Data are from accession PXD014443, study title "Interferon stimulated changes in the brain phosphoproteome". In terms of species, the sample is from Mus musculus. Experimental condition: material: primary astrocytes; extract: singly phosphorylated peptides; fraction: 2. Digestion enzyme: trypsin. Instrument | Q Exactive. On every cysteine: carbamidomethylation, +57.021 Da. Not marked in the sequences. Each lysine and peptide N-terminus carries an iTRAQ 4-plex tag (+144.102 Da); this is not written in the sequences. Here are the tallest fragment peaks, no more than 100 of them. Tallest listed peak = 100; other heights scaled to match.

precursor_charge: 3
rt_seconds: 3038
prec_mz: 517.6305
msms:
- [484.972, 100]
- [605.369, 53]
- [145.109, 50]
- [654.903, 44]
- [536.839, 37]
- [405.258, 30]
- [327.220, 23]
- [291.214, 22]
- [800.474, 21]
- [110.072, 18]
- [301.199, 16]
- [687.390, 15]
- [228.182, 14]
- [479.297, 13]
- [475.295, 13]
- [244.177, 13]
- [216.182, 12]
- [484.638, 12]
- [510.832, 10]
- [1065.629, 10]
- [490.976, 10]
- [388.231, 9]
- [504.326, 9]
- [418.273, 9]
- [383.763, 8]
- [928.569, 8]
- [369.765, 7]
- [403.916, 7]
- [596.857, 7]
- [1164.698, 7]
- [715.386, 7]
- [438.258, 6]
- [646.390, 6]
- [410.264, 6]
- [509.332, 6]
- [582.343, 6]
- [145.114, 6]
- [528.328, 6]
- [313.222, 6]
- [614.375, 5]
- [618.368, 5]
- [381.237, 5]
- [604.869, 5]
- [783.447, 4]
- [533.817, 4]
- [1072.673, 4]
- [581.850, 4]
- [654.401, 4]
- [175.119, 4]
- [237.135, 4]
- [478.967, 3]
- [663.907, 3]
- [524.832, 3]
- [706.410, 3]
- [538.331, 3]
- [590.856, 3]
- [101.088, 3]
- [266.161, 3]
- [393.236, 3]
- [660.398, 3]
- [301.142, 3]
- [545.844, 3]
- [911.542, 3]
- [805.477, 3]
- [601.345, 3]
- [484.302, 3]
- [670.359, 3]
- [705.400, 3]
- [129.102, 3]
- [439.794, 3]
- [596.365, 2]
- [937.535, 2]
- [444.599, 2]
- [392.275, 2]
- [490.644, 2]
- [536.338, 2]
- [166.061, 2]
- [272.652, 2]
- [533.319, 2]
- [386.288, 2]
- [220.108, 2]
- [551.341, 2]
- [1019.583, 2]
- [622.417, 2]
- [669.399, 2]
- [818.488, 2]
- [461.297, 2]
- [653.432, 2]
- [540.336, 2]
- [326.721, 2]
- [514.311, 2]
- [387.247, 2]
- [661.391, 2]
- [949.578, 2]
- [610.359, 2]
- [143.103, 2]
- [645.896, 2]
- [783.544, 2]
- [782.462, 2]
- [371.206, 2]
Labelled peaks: [(484.972, "prec-H3PO4+++"), (605.369, "y8-H3PO4++"), (145.109, "tag ion"), (536.839, "y7-H3PO4++"), (405.258, "y2"), (327.220, "b3++"), (291.214, "y1"), (800.474, "y6-H3PO4"), (110.072, "immonium H"), (687.390, "y5-H3PO4"), (475.295, "b6-H3PO4++"), (244.177, "b1"), (216.182, "a1"), (388.231, "y2-NH3"), (504.326, "y3"), (418.273, "b5-H3PO4++"), (383.763, "b4++"), (410.264, "int(HK)"), (618.368, "y4"), (381.237, "b2"), (1072.673, "y7-H3PO4"), (581.850, "b8-H3PO4++"), (524.832, "b7-H3PO4++"), (601.345, "y4-NH3"), (386.288, "int(KI)"), (653.432, "b3"), (387.247, "y2-H2O"), (949.578, "b6-H3PO4")]
Leading candidate: VHKIS(+79.97)NVNK
Conf.: 99%
Monoisotopic mass: 1549.8707 Da | Mass error: -0.7 ppm | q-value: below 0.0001 | From protein: Alpha-actinin-1 (Actn1, Q7TPR4) | Organism: Mus musculus | Precursor neutral mass: 1549.870 Da | Order not fixed by the main ion series: none